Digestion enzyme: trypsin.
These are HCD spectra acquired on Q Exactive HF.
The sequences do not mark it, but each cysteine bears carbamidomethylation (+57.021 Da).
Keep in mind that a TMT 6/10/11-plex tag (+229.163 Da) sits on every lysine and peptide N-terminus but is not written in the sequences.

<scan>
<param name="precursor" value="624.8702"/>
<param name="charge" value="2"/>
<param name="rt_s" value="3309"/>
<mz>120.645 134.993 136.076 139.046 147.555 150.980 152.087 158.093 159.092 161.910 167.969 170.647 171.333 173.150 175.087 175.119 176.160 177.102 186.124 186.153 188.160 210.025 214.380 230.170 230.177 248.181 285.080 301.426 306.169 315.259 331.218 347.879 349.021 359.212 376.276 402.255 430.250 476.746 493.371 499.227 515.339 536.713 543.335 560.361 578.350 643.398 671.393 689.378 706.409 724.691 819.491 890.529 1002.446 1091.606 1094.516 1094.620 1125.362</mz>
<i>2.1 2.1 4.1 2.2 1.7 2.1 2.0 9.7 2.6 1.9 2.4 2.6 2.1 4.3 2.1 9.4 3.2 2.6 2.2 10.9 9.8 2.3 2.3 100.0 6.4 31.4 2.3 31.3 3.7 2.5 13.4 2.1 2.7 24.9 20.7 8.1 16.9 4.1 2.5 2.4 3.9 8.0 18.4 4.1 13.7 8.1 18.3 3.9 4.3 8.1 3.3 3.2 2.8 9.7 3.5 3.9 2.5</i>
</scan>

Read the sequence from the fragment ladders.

A precursor at m/z 624.8702 with charge 2+ means a neutral mass of 1247.726 Da.

y ions, from the C-terminus, starting at water plus a proton (19.018):
y1 376.276: +357.258 = K(+229.16)
y3 578.350: +202.074 = tentatively A + M, or D + S, order unknown
y4 706.409: +128.059 = Q
y5 819.491: +113.082 = L/I
y6 890.529: +71.038 = A
Going from the last y ion to the whole peptide (MH+): 358.20 = E with the terminal +229.16

Stepping through the b ions from the N-terminus, beginning from a proton (1.007):
b1 359.212: +358.205 = E with the terminal +229.16
b2 430.250: +71.038 = A
b3 543.335: +113.085 = L/I
b4 671.393: +128.058 = Q
Remainder from the last b ion to MH+ minus water: 559.33 = a gap, left open

Result: EALQ[gap 202.074]K, incomplete where a mass is shown. Any L could be I.

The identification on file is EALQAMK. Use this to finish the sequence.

202.074 Da is AM, whose residues add up to 202.078.
The whole peptide comes to 1247.731 Da, against 1247.726 measured.

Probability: 0.90
Peaks accounted for:
376.276  y1
578.350  y3
706.409  y4
819.491  y5
890.529  y6
359.212  b1
430.250  b2
543.335  b3
671.393  b4
689.378  y4-NH3
331.218  a1
402.255  a2
515.339  a3
643.398  a4
230.170  tag ion